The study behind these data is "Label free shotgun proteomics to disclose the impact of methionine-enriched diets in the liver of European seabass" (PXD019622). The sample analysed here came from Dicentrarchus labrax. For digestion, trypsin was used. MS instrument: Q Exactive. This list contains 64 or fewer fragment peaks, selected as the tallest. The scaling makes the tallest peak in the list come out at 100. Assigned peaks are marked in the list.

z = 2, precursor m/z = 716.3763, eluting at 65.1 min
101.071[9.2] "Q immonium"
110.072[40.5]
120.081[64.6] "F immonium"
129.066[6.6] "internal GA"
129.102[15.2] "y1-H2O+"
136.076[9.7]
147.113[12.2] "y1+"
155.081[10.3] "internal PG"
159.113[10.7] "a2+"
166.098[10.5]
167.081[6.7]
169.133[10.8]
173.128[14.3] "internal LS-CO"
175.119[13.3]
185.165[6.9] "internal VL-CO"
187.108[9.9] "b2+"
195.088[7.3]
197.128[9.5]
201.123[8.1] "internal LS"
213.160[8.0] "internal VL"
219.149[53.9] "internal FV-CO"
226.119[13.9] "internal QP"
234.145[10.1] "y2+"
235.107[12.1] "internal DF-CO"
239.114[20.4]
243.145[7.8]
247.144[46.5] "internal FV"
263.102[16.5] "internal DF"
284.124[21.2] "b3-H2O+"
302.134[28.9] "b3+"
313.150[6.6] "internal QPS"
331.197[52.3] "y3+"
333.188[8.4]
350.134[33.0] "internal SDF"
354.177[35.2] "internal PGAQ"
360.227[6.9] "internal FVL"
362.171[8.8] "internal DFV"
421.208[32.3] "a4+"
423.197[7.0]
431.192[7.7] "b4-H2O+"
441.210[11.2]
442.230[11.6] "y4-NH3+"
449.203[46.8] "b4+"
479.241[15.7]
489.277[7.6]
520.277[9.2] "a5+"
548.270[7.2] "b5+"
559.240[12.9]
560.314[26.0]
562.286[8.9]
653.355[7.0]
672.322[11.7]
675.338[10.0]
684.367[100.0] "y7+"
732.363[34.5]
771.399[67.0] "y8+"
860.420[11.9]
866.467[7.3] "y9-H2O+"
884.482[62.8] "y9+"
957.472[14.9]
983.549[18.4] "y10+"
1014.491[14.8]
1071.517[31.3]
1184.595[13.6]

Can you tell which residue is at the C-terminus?
Lysine, i.e. K.

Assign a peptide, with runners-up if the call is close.
VSDFVLSPGAQPSK
Estimated probability: 99%

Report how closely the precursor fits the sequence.
theoretical_mz=716.3775; error=-1.7 ppm.

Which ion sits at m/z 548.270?
You are looking at b5+ at m/z 548.270, which corresponds to the first 5 residues (VSDFV), charge 1+.